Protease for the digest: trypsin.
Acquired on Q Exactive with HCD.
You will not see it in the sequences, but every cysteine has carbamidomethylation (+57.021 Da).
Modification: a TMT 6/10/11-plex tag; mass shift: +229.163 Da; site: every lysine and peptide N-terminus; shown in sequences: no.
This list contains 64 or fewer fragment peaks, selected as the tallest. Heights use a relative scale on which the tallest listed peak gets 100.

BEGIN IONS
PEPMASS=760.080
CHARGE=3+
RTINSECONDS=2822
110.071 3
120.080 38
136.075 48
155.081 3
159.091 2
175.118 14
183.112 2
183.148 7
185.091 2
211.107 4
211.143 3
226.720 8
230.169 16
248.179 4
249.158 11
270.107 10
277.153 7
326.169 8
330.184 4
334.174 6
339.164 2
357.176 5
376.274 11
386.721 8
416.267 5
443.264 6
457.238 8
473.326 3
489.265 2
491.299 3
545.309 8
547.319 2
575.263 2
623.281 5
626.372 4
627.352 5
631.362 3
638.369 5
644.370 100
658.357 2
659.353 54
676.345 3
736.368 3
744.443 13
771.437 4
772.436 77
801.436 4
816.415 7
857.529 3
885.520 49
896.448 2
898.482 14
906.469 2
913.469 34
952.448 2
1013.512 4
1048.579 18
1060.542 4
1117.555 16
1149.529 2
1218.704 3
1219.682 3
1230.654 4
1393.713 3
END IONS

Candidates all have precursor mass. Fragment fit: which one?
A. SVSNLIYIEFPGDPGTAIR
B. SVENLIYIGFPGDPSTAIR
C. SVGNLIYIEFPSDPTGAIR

B.

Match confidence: confident
Fragment ions: 120.08 immonium F, 136.08 immonium Y, 155.08 internal-PG, 175.12 y1, 185.09 internal-PS, 230.17 whole tag, 249.16 internal-IY-28, 270.11 internal-PGD, 277.15 internal-IY, 334.17 internal-YIG, 339.16 internal-ENL-18, 357.18 internal-ENL, 416.27 b2, 443.26 y4-17, 457.24 y9(2+), 545.31 b3, 547.32 y5, 627.35 y6-17, 631.36 a4, 644.37 y6, 659.35 b4, 744.44 a5, 772.44 b5, 801.44 y15-18(2+), 816.42 y8, 857.53 a6, 885.52 b6, 896.45 y9-17, 913.47 y9, 1048.58 b7, 1060.54 y10, 1117.56 y11, 1218.70 b9, 1230.65 y12, 1393.71 y13